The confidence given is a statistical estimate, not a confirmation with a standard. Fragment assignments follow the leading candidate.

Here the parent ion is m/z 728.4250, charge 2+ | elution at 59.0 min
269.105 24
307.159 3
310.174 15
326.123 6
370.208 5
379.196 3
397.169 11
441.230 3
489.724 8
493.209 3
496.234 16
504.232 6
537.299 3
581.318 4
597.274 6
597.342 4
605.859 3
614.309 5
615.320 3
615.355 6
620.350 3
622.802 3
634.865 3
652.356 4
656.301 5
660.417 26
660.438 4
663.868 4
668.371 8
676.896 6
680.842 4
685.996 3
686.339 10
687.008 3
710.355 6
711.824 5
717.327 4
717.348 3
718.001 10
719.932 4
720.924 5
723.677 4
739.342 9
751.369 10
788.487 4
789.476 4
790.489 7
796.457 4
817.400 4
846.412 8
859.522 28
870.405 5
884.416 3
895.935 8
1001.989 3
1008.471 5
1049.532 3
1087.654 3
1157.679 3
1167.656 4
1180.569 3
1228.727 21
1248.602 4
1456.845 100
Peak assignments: y5 660.417, y6 +Q 788.487, y7 +A 859.522, y10 +ANL 1157.679, y11 +A 1228.727, b4 370.208, b6 +NL 597.342, b7 +A 668.371
Match: NIAANLAQPIFRK (99%)
Calculated mass: 1454.8358 Da | Precursor error: -0.2 ppm | Explained intensity: 19% | Cleavages seen: 6 of 12 | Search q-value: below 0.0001 | Organism: Flavobacterium johnsoniae | Observed mass: 1454.835 Da | Stretches of unproven order: N1-I2, N5-L6, P9-K13

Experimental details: The material is from Flavobacterium johnsoniae. Experimental condition: medium: CYE medium. Protein cleavage by trypsin. Recorded on timsTOF Pro.